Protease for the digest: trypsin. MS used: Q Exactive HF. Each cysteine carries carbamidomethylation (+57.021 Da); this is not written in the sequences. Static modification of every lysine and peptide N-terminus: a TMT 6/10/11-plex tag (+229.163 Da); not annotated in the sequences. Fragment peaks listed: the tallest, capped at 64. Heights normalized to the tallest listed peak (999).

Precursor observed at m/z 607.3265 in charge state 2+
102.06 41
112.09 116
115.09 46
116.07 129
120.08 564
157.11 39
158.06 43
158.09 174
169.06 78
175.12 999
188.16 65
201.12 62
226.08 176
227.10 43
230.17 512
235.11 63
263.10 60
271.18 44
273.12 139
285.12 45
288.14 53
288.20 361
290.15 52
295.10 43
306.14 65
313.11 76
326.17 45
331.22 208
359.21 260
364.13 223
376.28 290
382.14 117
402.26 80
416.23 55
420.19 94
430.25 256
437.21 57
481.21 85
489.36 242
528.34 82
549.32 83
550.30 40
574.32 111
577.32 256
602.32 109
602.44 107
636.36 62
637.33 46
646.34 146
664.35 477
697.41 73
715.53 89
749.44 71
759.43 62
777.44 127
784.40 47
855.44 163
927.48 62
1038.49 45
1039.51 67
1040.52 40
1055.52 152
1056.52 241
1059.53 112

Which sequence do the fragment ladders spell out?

The neutral mass of the precursor (m/z 607.3265, 2+) is 1212.638 Da.

y ladder as read from the C-terminus, with water plus a proton (19.018) as the base:
y1 175.12: +156.10 = R
y2 290.15: +115.03 = D
y3 437.21: +147.06 = F
y4 550.30: +113.09 = L/I
y5 637.33: +87.03 = S
y6 784.40: +147.07 = F
y7 855.44: +71.04 = A
MH+ exceeds the last y ion by 358.21, corresponding to E with the terminal +229.16

The b-ion series, read from the N-terminus, with a start of 1.007 (one proton):
b1 359.21: +358.20 = E with the terminal +229.16
b2 430.25: +71.04 = A
b3 577.32: +147.07 = F
b4 664.35: +87.03 = S
b5 777.44: +113.09 = L/I
How far from the last b ion to MH+ minus water? 418.20 = a stretch of undetermined residues

Matched to EAFSLFDR, 1212.634 Da calc. Caveat: nothing in these steps tells L from I.

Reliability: almost certain, 99%
Fragment annotation: 102.06 (E immonium), 112.09 (R-NH3 immonium), 120.08 (F immonium), 157.11 (y1-H2O), 158.09 (y1-NH3), 175.12 (y1), 201.12 (internal SL), 230.17 (intact tag), 235.11 (internal FS), 263.10 (internal FD), 273.12 (y2-NH3), 288.14 (internal AFS-H2O), 290.15 (y2), 306.14 (internal AFS), 331.22 (a1), 359.21 (b1), 402.26 (a2), 420.19 (y3-NH3), 430.25 (b2), 437.21 (y3), 549.32 (a3), 550.30 (y4), 577.32 (b3), 636.36 (a4), 637.33 (y5), 646.34 (b4-H2O), 664.35 (b4), 749.44 (a5), 759.43 (b5-H2O), 777.44 (b5), 784.40 (y6), 855.44 (y7)